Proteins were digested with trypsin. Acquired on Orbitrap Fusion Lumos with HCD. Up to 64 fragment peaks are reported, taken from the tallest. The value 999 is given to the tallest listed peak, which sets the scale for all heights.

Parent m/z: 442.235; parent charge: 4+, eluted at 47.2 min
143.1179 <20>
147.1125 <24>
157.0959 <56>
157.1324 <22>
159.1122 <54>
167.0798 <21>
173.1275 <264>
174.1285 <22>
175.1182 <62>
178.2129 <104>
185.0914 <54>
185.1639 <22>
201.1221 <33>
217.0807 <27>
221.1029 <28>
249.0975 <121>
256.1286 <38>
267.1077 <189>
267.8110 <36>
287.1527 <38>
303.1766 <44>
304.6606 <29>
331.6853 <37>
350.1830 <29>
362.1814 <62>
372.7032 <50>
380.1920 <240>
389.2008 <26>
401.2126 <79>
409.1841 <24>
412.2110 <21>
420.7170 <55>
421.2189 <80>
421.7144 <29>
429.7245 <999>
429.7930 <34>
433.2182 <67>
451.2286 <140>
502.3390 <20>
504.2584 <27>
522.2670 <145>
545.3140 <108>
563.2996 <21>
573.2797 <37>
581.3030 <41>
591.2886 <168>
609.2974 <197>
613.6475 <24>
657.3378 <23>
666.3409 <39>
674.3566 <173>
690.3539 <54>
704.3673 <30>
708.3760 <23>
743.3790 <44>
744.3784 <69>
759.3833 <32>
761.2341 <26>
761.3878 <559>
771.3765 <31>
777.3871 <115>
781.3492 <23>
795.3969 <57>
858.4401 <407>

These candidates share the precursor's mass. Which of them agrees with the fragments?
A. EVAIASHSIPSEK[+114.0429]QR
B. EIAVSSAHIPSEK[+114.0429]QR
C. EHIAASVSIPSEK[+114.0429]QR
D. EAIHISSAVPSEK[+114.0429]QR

C: EHIAASVSIPSEK[+114.0429]QR.

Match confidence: firm
Interpreted peaks: 429.72 [y6++], 761.39 [y5], 858.44 [y6], 173.13 [internal-SI-CO], 380.19 [b3], 609.30 [b6], 267.11 [b2], 674.36 [y4], 591.29 [b6-H2O], 522.27 [b5], 451.23 [b4], 249.10 [b2-H2O], 777.39 [b8-H2O], 545.31 [y3], 433.22 [b4-H2O], 175.12 [y1], 362.18 [b3-H2O], 795.40 [b8], 157.10 [internal-PS-CO], 420.72 [y6-H2O++], 690.35 [b7-H2O], 185.09 [internal-PS], 303.18 [y2], 743.38 [y5-H2O], 581.30 [a6], 201.12 [internal-SI], 217.08 [internal-SE], 504.26 [b5-H2O], 389.20 [b8-H2O++], 174.13 [internal-SI-CO isotope], 167.08 [internal-PS-H2O]